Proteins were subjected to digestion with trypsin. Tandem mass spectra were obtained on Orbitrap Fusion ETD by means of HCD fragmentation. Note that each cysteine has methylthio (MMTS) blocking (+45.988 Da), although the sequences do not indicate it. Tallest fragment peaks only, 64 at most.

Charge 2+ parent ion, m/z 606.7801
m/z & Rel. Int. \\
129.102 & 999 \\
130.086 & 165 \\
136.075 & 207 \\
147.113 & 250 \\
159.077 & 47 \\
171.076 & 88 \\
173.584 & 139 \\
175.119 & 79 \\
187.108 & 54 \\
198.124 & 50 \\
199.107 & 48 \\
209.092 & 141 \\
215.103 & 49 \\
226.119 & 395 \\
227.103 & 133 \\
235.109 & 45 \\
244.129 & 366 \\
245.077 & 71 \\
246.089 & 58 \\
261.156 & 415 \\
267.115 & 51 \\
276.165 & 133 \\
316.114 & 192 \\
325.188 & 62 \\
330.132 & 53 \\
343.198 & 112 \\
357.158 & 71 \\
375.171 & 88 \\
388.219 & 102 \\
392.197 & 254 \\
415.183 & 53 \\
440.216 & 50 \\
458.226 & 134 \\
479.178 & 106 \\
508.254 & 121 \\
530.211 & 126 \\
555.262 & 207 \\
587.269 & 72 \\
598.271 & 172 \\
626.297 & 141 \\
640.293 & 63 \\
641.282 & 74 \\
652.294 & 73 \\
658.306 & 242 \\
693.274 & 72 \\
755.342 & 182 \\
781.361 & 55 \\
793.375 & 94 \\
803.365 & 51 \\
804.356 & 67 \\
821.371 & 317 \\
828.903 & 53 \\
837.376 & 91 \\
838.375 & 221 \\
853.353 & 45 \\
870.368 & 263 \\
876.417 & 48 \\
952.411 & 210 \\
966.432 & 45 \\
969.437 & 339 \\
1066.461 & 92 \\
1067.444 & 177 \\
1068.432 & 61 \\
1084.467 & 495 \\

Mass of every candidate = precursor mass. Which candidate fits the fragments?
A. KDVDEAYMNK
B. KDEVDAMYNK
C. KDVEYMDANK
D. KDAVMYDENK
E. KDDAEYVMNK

KDVDEAYMNK, labeled A.

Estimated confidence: 99%
Marked peaks:
m/z 129.102: y1-H2O
m/z 130.086: y1-NH3
m/z 136.075: immonium Y
m/z 147.113: y1
m/z 187.108: int. DV-CO
m/z 215.103: int. DV
m/z 226.119: b2-H2O
m/z 227.103: b2-NH3
m/z 235.109: int. AY
m/z 244.129: b2
m/z 245.077: int. DE
m/z 246.089: int. MN
m/z 261.156: y2
m/z 316.114: int. DEA
m/z 325.188: b3-H2O
m/z 330.132: int. DVD
m/z 343.198: b3
m/z 375.171: y3-NH3
m/z 392.197: y3
m/z 415.183: int. VDEA
m/z 440.216: b4-H2O
m/z 458.226: b4
m/z 479.178: int. DEAY
m/z 555.262: y4
m/z 587.269: b5
m/z 598.271: prec-NH3 2+
m/z 626.297: y5
m/z 640.293: b6-H2O
m/z 641.282: b6-NH3
m/z 658.306: b6
m/z 755.342: y6
m/z 793.375: a7
m/z 803.365: b7-H2O
m/z 821.371: b7
m/z 870.368: y7
m/z 952.411: b8
m/z 969.437: y8
m/z 1066.461: b9
m/z 1067.444: y9-NH3
m/z 1084.467: y9